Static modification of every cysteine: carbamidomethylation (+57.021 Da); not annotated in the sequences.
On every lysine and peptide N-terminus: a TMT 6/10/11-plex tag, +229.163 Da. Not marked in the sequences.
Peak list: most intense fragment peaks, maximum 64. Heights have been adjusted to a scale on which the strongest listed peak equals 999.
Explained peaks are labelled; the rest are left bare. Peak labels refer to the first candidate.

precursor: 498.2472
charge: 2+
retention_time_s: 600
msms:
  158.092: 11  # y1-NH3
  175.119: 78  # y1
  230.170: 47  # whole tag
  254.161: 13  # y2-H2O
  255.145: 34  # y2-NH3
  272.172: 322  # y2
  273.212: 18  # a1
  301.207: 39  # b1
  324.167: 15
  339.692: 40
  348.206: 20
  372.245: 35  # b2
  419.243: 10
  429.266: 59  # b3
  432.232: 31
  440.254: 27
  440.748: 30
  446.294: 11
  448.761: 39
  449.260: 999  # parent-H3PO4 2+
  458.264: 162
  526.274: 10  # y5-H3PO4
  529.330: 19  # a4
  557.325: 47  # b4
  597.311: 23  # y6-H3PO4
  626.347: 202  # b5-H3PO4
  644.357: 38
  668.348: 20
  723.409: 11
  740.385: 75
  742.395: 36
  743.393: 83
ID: AAGQS(ph)PR - secure
PTMs: phosphorylation on S5
Elemental formula: C35[13C]4H68N12[15N]O15P
Monoisotopic mass: 994.4800 Da
Error: -0.2 ppm
Matched intensity: 75%
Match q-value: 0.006
From protein: Tubulin-folding cofactor B (TBCB, Q99426)
Protein positions: 169-175
Taxon: Homo sapiens
Residues the ladder does not order: none

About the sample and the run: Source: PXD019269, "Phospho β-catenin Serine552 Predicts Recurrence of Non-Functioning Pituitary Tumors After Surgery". Source species: Homo sapiens. The sample: material: pituitary tumour tissue; clinical group: non-functioning pituitary tumour; extract: TiO2 phosphopeptide enrichment; tmt channels: non-invasive/non-recurrent (126), invasive (127, 129), recurrent (130); fraction: bRPLC fraction 4. The enzyme used for digestion was trypsin. Instrument: LTQ Orbitrap, HCD.